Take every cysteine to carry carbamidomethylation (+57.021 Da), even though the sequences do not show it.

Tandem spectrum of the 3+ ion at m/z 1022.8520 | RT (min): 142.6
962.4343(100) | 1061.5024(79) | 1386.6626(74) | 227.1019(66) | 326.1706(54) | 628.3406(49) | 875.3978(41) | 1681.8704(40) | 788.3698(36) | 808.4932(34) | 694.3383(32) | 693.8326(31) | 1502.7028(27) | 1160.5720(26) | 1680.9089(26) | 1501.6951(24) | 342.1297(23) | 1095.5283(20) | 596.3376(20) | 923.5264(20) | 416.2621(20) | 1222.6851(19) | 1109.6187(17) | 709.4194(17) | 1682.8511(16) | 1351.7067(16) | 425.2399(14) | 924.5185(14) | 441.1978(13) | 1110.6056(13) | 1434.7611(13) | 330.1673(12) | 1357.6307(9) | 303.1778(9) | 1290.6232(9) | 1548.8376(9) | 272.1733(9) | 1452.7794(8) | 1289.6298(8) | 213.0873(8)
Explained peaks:
| m/z | ion |
|---|---|
| 213.0873 | int. DP |
| 227.1019 | int. PE |
| 303.1778 | y2 |
| 326.1706 | int. LDP |
| 330.1673 | int. TLD |
| 342.1297 | int. DPE |
| 416.2621 | y3 |
| 425.2399 | int. PEVV |
| 441.1978 | int. DPEV |
| 596.3376 | b7 |
| 628.3406 | y5 |
| 693.8326 | y12²⁺ |
| 694.3383 | y12²⁺ M+1 |
| 709.4194 | b8 |
| 788.3698 | y6 |
| 808.4932 | b9 |
| 875.3978 | y7 |
| 923.5264 | b10 |
| 962.4343 | y8 |
| 1061.5024 | y9 |
| 1109.6187 | b11 |
| 1160.5720 | y10 |
| 1222.6851 | b12 |
| 1289.6298 | y11 |
| 1290.6232 | y11 M+1 |
| 1351.7067 | b13 |
| 1386.6626 | y12 |
| 1434.7611 | b14-H2O |
| 1452.7794 | b14 |
| 1501.6951 | y13 |
| 1502.7028 | y13 M+1 |
| 1680.9089 | b16 |
ID: LGPASGLLVDWLETLDPEVVSSCPDLQR
ID confidence: very strong
Close rivals: none
Modifications: only the fixed ones
Precursor mass error: -1.2 ppm
Intensity explained: 88%
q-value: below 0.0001
Observed mass: 3065.534 Da
Residues whose order the peaks leave open: L1-L7, P24-D25, Q27-R28

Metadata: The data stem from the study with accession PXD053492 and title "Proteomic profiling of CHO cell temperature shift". Organism: Cricetulus griseus. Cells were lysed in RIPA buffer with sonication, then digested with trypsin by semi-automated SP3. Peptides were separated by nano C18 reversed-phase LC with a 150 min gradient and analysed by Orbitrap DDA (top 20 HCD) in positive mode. The sample: strain: CHO-K1 (monoclonal antibody producing); material: cells; medium: SFM-II; treatment: 37 °C (no shift). Digestion protease: trypsin. MS2 spectra: HCD, acquired on Orbitrap Eclipse.